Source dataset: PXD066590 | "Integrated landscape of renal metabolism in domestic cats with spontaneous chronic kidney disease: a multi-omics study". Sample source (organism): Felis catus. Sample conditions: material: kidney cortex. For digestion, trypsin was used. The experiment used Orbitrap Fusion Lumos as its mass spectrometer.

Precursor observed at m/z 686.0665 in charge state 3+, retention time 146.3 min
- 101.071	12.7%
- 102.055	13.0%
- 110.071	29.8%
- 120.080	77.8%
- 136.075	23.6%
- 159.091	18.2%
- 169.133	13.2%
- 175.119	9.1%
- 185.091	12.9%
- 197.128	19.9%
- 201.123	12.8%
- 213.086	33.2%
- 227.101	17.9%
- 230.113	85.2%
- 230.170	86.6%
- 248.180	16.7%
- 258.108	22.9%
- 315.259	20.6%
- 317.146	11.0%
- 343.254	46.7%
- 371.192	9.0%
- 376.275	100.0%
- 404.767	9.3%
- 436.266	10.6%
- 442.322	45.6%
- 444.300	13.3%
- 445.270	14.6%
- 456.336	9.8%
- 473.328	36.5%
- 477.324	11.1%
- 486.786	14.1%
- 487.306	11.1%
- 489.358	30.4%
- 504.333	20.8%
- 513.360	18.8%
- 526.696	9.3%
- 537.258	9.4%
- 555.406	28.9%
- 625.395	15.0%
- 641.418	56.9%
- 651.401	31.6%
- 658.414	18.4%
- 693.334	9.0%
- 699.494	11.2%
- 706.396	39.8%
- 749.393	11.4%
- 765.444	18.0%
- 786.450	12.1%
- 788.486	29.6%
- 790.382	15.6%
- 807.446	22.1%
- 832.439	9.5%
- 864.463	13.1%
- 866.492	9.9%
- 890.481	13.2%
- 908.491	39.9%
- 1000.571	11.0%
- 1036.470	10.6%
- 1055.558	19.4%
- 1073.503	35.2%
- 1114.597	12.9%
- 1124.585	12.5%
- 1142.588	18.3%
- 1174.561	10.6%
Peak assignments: Imm-Q (101.071), Imm-F (120.080), tag ion (230.170), a1 (315.259), b1 (343.254), y1 (376.275), b2 (442.322), y2-NH3 (487.306), y2 (504.333), b3 (513.360), b4 (641.418), y3 (651.401), y4 (765.444), b5 (788.486), y5 (866.492)
Candidate sequences:
* (+229.16)-LVAQFTTSLTNFQK(+229.16) - confident
PTMs: a TMT 6/10/11-plex tag on the N-terminus and a TMT 6/10/11-plex tag on K14
Precursor mass error: +0.3 ppm
Backbone bonds with an ion: 10 of 13
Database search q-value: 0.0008
Protein: Syntaxin-7 (STX7, A0ABI7XL53)
Protein positions: 120-133
Protein's organism: Felis catus